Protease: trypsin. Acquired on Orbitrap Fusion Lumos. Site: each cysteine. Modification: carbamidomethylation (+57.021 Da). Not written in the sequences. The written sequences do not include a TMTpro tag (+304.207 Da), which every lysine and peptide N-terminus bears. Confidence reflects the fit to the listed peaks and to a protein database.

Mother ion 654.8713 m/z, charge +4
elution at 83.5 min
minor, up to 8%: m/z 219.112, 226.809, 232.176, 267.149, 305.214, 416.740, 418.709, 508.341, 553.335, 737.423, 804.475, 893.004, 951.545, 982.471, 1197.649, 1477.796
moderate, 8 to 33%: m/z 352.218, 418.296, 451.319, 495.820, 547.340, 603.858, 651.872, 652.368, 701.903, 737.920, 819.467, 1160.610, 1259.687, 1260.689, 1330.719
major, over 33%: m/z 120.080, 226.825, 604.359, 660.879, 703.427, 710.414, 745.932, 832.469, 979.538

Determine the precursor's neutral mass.
2615.456 Da, found by subtracting 1.00728 from the m/z and multiplying the difference by 4.

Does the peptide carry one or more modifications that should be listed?
Modifications to report: none.

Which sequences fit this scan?
IEGVEFFAVNTDAQALRK
Probability: 0.99

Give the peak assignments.
imm F = 120.08; internal-FA = 219.11; cleaved tag = 305.21; b1 = 418.30; y1 = 451.32; y6(2+) = 495.82; b2 = 547.34; y7(2+) = 553.34; y8(2+) = 603.86; b3 = 604.36; y9-18(2+) = 651.87; y9-17(2+) = 652.37; y9(2+) = 660.88; y10-17(2+) = 701.90; b4 = 703.43; y10(2+) = 710.41; y11-17(2+) = 737.42; y11-17(2+) 13C = 737.92; y11(2+) = 745.93; a5 = 804.48; y12(2+) = 819.47; b5 = 832.47; y13(2+) = 893.00; a6 = 951.55; b6 = 979.54; b8 = 1197.65

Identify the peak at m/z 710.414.
Ion: y10(2+). m/z: 710.414. Corresponds to the last 10 residues (VNTDAQALRK), charge 2+.